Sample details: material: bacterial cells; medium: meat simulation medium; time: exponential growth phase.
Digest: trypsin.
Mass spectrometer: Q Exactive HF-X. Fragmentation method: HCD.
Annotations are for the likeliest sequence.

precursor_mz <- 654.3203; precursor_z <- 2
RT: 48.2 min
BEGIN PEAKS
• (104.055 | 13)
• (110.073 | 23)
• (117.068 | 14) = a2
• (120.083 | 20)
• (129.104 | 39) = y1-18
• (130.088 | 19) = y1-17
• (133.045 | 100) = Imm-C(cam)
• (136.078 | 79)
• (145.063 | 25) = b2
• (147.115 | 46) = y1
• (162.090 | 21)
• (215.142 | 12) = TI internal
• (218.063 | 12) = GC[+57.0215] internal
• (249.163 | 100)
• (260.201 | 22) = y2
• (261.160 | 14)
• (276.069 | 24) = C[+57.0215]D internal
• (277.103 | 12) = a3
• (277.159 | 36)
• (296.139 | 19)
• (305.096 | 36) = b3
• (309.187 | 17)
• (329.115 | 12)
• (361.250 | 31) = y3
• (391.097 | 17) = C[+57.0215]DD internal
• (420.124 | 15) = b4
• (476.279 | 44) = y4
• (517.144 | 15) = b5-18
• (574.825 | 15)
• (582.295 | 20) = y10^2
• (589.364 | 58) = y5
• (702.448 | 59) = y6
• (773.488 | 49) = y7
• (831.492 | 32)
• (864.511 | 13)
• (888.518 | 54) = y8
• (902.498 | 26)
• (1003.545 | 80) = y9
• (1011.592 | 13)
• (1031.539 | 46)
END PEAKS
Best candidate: SGC[+57.0215]DDALLDTIK
Est. probability: 99%
Chemical formula: C53H90N14O22S | Calculated mass: 1306.6075 Da | Cleavages seen: 10 of 11 | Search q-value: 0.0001 | Order not fixed by the main ion series: S1-G2